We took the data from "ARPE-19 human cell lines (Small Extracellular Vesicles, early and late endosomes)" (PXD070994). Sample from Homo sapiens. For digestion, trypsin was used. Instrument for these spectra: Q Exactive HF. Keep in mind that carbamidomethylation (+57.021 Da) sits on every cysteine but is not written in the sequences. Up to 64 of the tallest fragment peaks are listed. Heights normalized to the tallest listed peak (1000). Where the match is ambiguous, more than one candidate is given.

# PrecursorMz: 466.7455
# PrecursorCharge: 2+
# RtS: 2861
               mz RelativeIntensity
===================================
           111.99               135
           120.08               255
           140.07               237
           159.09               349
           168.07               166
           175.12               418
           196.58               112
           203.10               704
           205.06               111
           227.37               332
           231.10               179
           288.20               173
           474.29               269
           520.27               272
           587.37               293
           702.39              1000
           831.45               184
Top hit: TEDLWLR [firm]
Monoisotopic mass: 931.4763 Da | Error: +0.1 ppm | Explained intensity: 69% | Organism: Homo sapiens | Observed mass: 931.476 Da
Fragment assignments:
mz,ion
175.12,y(1) +R
288.20,y(2) +L
474.29,y(3) +W
587.37,y(4) +L
702.39,y(5) +D
831.45,y(6) +E
231.10,b(2) +TE
203.10,a(2)
159.09,imm. W